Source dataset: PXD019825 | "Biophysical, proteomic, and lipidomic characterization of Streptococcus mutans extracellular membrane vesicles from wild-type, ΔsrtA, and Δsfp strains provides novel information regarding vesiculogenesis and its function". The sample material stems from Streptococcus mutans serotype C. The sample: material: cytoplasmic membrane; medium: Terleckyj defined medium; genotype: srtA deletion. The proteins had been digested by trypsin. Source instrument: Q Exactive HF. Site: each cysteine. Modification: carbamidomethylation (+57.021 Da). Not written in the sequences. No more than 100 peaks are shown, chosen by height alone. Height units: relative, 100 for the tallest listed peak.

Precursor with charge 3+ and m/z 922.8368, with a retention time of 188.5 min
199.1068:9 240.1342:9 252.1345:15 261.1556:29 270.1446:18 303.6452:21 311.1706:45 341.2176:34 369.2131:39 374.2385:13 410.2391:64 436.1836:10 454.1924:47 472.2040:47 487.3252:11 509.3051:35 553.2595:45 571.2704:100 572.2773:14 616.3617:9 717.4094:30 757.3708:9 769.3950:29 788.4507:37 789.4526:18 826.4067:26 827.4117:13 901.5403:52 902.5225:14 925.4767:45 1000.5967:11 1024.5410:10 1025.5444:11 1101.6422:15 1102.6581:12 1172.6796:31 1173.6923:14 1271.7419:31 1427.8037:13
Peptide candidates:
- SDPTAVPAAAVVMEGVVATVLATEILNK 90%
Molecular formula: C122H208N30O40S; Mass error: +0.0 ppm; Intensity explained: 79%; Bonds covered: 13 of 27; Taxon: Streptococcus mutans; Order taken from the database: S1-A5, P7-V16, N27-K28
Fragment assignments: 261.16 (y2), 374.24 (y3), 487.33 (y4), 616.36 (y5), 717.41 (y6), 788.45 (y7), 901.54 (y8), 1000.60 (y9), 1101.64 (y10), 1172.68 (y11), 1271.74 (y12), 472.20 (b5), 571.27 (b6), 454.19 (b5-H2O), 553.26 (b6-H2O), 199.11 (int(PT)), 240.13 (int(PAA)), 252.13 (int(PTA-H2O)), 270.14 (int(PTA)), 311.17 (int(PAAA)), 341.22 (int(ILN)), 369.21 (int(PTAV)), 410.24 (int(PAAAV)), 509.31 (int(PAAAVV)), 572.28 (b6 isotope), 789.45 (y7 isotope), 1173.69 (y11 isotope)